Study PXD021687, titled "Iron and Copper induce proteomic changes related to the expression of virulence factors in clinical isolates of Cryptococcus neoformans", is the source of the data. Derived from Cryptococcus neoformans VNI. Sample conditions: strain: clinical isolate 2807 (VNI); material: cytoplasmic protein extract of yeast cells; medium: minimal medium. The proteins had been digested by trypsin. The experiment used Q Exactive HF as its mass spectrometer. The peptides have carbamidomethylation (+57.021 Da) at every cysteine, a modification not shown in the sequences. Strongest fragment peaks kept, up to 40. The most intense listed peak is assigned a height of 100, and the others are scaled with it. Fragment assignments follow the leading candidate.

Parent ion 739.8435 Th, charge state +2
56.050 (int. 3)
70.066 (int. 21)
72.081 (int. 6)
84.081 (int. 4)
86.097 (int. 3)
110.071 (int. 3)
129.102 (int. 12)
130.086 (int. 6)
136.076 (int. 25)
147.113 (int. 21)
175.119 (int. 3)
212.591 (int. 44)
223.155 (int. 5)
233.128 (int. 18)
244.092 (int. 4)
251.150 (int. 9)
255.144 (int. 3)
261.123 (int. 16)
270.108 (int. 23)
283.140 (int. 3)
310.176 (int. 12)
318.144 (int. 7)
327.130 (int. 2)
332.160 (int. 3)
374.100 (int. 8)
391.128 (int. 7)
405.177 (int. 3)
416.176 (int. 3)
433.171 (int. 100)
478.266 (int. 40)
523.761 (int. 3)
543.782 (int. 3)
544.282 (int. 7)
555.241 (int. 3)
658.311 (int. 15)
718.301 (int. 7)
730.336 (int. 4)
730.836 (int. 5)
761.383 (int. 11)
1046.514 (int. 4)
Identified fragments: 70.066 [P immonium], 84.081 [K-NH3 immonium], 129.102 [y1-H2O], 130.086 [y1-NH3], 136.076 [Y immonium], 147.113 [y1], 233.128 [a2], 261.123 [b2], 270.108 [int. PGD], 310.176 [y2], 318.144 [b3], 332.160 [int. PAY], 405.177 [a4], 433.171 [b4], 478.266 [y4], 523.761 [y10++], 555.241 [int. PGDPST], 658.311 [y13++], 718.301 [b7], 730.836 [parent-H2O++], 761.383 [y7], 1046.514 [y10]
Peptide: YPGDPSTPGEPAYK (confidence 99%)
Molecular formula: C67H95N15O23
Monoisotopic mass: 1477.6725 Da
Explained intensity: 75%
Bonds covered: 8 of 13
Organism: Cryptococcus neoformans
Precursor neutral mass: 1477.672 Da
Order taken from the database: P5-T7, P8-E10, P11-A12